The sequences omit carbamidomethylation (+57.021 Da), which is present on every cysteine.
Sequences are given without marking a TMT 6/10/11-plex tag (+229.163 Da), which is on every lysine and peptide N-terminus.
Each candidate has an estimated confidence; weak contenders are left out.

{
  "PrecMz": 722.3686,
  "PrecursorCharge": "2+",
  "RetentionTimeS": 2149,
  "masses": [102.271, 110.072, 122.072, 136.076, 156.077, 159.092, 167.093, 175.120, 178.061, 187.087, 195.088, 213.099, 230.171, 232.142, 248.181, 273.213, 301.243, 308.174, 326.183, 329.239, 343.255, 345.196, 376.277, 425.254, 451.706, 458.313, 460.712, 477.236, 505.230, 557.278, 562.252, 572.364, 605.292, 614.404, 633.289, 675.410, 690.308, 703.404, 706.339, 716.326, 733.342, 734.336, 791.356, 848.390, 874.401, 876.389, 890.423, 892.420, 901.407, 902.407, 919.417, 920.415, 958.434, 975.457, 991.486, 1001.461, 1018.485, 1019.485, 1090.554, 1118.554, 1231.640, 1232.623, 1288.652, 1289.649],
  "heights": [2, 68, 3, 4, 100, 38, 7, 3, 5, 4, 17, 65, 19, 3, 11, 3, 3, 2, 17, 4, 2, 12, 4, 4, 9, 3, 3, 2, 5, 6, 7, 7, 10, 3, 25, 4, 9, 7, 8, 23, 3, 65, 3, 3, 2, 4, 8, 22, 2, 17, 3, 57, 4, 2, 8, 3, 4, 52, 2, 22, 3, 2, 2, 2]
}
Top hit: DCGATWVVLGH (prob. 99%)
Chemical formula: C61[13C]4H99N16[15N]O18S; Monoisotopic mass: 1442.7179 Da; Precursor error: +3.3 ppm; Matched intensity: 82%; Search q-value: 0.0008; Measured neutral mass: 1442.723 Da; Specificity: one end was not made by the enzyme; Order not fixed by the main ion series: none
Annotation: 110.072 is Imm-H, 156.077 is y1, 159.092 is Imm-W, 195.088 is y2-H2O, 213.099 is y2, 230.171 is cleaved tag, 308.174 is y3-H2O, 326.183 is y3, 345.196 is b1, 425.254 is y4, 477.236 is a2, 505.230 is b2, 562.252 is b3, 605.292 is a4, 633.289 is b4, 706.339 is a5, 716.326 is b5-H2O, 734.336 is b5, 892.420 is a6, 902.407 is b6-H2O, 920.415 is b6, 991.486 is a7, 1019.485 is b7, 1090.554 is a8, 1118.554 is b8, 1231.640 is b9, 1288.652 is b10, 1289.649 is b10 13C

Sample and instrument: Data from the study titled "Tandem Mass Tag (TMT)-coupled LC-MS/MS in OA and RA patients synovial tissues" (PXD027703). Sample organism: Homo sapiens. The sample: run type: fraction series; material: synovial tissue; mixed groups: rheumatoid arthritis pools and osteoarthritis pools; extract: high pH reversed-phase peptide fraction. Protease: trypsin. Peptides were fragmented with HCD and the spectra were recorded on Q Exactive.